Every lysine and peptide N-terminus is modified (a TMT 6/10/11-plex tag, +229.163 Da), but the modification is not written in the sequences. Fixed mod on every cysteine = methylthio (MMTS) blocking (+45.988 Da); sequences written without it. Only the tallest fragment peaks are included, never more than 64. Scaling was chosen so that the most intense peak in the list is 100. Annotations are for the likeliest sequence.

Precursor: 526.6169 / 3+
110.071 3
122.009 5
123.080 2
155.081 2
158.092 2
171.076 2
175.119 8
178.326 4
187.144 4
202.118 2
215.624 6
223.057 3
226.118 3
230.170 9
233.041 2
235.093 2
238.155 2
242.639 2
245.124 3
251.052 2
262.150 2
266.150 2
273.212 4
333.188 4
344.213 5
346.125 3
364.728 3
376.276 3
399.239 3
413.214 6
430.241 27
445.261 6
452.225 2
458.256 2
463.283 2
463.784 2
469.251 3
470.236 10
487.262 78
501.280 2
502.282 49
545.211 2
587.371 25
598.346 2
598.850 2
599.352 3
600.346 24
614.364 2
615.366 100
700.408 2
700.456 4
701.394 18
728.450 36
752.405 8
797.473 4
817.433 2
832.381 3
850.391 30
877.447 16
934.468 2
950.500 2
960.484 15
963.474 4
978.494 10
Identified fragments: 175.119 -> y1+ +R; 262.150 -> y2+ +S; 333.188 -> y3+ +A; 430.241 -> y4+ +P; 215.624 -> y4++; 487.262 -> y5+ +G; 600.346 -> y6+ +I; 701.394 -> y7+ +T; 850.391 -> y8+ +C; 963.474 -> y9+ +I; 344.213 -> b1+ +N; 445.261 -> b2+ +T; 502.282 -> b3+ +G; 615.366 -> b4+ +I; 728.450 -> b5+ +I; 877.447 -> b6+ +C; 978.494 -> b7+ +T; 158.092 -> y1-NH3+; 245.124 -> y2-NH3+; 413.214 -> y4-NH3+; 469.251 -> y5-H2O+; 470.236 -> y5-NH3+; 832.381 -> y8-H2O+; 960.484 -> b7-H2O+; 587.371 -> a4+; 700.456 -> a5+; 950.500 -> a7+; 155.081 -> GP internal; 223.057 -> CT-CO internal; 226.118 -> GPA internal; 233.041 -> CT-H2O internal; 251.052 -> CT internal; 230.170 -> tag ion
Leading candidate: NTGIICTIGPASR
How sure: 0.99
Chemical formula: C63[13C]4H117N18[15N]O20S2 | Mass error: +1.3 ppm | Explained intensity: 86% | Cleavages seen: 12 of 12 | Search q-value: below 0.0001 | Species: Mus musculus | Neutral mass: 1576.829 Da | Residues whose order the peaks leave open: none

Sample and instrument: Source species: Mus musculus. The protease here was trypsin. Analysis was carried out on Orbitrap Fusion Lumos.